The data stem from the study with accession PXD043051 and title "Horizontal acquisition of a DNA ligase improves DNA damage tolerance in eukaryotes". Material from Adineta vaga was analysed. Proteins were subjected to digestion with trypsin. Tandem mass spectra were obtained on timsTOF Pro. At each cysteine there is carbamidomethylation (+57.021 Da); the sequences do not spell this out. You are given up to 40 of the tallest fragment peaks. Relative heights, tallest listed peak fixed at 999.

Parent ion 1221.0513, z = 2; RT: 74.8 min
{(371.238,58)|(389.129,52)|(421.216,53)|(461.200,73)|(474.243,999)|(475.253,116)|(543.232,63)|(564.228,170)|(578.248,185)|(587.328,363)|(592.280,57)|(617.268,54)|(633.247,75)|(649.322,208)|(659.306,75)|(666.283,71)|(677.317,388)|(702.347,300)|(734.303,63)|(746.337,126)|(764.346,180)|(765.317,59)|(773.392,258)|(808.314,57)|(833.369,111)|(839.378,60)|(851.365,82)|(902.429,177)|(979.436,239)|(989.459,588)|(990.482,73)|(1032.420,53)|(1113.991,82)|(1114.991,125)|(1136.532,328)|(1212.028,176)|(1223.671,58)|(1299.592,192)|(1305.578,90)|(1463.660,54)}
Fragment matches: 474.243 y4; 587.328 y5 +I; 702.347 y6 +D; 773.392 y7 +A; 902.429 y8 +E; 989.459 y9 +S; 1136.532 y10 +F; 1299.592 y11 +Y; 839.378 y14++ +SQY; 1113.991 y19++; 564.228 b5; 677.317 b6 +L; 764.346 b7 +S; 851.365 b8 +S; 979.436 b9 +Q; 1305.578 b11 +YY; 659.306 b6-H2O; 746.337 b7-H2O; 833.369 b8-H2O; 649.322 a6; 1212.028 precursor-H2O++
Sequence: VDYADLSSQYYFSEADIGQNR (confident, 99%)
PTMs: none; Calculated monoisotopic mass: 2440.0819 Da; Error: +2.5 ppm; Explained intensity: 79%; Cleavages seen: 14 of 20; Precursor neutral mass: 2440.088 Da